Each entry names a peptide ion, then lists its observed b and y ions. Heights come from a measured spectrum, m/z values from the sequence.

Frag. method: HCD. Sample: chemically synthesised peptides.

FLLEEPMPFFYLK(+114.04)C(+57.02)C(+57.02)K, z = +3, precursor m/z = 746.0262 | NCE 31
* 147.113   800 y1
* 261.160   7202 b2
* 307.143   500 y2
* 374.244   1600 b3
* 467.174   1899 y3
* 493.233   1000 y6²⁺
* 632.329   700 b5
* 688.828   10000 y9²⁺
* 709.312   3401 y4
* 754.348   900 y10²⁺
* 802.875   8599 y11²⁺
* 822.396   2400 y5
* 860.422   800 b7
* 867.396   1300 y12²⁺
* 985.459   3999 y6
* 988.459   1600 y14²⁺
* 1132.528   2700 y7
* 1279.596   800 y8
* 1376.649   6299 y9
* 1604.742   1000 y11

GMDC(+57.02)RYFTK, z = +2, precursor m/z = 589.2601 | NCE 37
* 147.113   10000 y1
* 189.069   3999 b2
* 248.160   8101 y2
* 304.096   1100 b3
* 310.618   200 b5²⁺
* 392.149   300 b6²⁺
* 395.229   1801 y3
* 437.716   4199 y6²⁺
* 464.127   300 b4
* 465.683   200 b7²⁺
* 495.229   1300 y7²⁺
* 558.292   900 y4
* 560.749   800 y8²⁺
* 620.228   6699 b5
* 783.291   4099 b6
* 874.424   5000 y6
* 930.360   3899 b7
* 989.451   6099 y7
* 1031.407   1100 b8

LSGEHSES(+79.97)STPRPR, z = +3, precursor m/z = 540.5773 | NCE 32
* 175.119   1801 y1
* 201.123   10000 b2
* 263.166   3501 y4²⁺
* 272.172   3000 y2
* 313.690   6299 y5²⁺
* 387.187   3799 b4
* 524.246   5698 b5
* 525.326   2400 y4
* 710.304   3899 y12²⁺
* 740.321   3799 b7

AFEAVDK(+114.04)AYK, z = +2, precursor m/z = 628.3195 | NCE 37
* 147.113   2800 y1
* 219.113   10000 b2
* 310.176   2500 y2
* 348.155   5400 b3
* 381.213   3401 y3
* 419.193   900 b4
* 623.351   4900 y4
* 738.378   7300 y5
* 837.446   5601 y6
* 908.484   7700 y7
* 1037.526   6602 y8

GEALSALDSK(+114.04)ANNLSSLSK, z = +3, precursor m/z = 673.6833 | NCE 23
* 147.113   200 y1
* 187.071   2400 b2
* 234.145   400 y2
* 258.108   3301 b3
* 371.193   1000 b4
* 434.261   400 y4
* 458.225   500 b5
* 521.293   1000 y5
* 529.262   300 b6
* 588.323   400 y10²⁺
* 631.839   600 y11²⁺
* 634.377   400 y6
* 636.315   200 b12²⁺
* 642.346   300 b7
* 689.352   1500 y12²⁺
* 693.336   200 b13²⁺
* 745.894   2600 y13²⁺
* 748.420   500 y7
* 757.373   100 b8
* 781.413   2600 y14²⁺
* 824.929   10000 y15²⁺
* 862.463   800 y8
* 881.471   2900 y16²⁺
* 916.989   4199 y17²⁺
* 933.500   900 y9
* 1377.697   100 y12

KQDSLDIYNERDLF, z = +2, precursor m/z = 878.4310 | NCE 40
* 166.086   588 y1
* 257.161   2354 b2
* 279.170   392 y2
* 372.188   2158 b3
* 459.220   392 b4
* 550.298   4511 y4
* 572.304   588 b5
* 679.341   1961 y5
* 687.331   1373 b6
* 793.384   2943 y6
* 800.415   392 b7
* 956.447   5690 y7
* 963.478   392 b8
* 1069.531   10000 y8
* 1184.558   4315 y9
* 1297.642   1177 y10
* 1384.674   2158 y11
* 1499.701   1373 y12